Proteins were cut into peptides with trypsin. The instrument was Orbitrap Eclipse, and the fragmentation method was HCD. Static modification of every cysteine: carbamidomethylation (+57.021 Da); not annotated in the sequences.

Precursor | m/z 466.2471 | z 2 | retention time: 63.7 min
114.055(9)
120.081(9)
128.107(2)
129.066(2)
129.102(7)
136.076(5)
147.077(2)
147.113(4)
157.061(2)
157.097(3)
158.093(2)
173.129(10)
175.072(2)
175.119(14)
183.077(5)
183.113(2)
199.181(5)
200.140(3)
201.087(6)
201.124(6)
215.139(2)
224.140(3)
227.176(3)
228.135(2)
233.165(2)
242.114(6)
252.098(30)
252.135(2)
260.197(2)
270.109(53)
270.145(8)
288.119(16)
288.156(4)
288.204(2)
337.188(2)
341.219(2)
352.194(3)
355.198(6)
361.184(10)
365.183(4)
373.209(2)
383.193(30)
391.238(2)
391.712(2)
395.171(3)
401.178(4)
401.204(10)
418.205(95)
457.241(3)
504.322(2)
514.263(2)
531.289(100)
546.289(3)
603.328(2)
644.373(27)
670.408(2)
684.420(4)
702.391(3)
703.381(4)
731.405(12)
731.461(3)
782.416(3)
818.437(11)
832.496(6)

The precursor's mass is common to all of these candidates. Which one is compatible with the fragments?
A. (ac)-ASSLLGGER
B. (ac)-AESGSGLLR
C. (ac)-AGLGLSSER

The peptide is (ac)-ASSLLGGER (A).

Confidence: 99%
Peak labels:
114.055,b1
147.077,internal SS-CO
157.061,internal SS-H2O
158.093,y1-NH3
173.129,internal SL-CO
175.072,internal SS
175.119,y1
183.077,b2-H2O
183.113,internal SL-H2O
199.181,internal LL-CO
201.087,b2
201.124,internal SL
227.176,internal LL
228.135,internal LGG
270.109,b3-H2O
270.145,internal SSL-H2O
288.119,b3
288.156,internal SSL
341.219,internal LLGG
361.184,y3
373.209,a4
383.193,b4-H2O
401.178,y4-NH3
401.204,b4
418.205,y4
457.241,precursor-H2O 2+
514.263,y5-NH3
531.289,y5
644.373,y6
731.405,y7
818.437,y8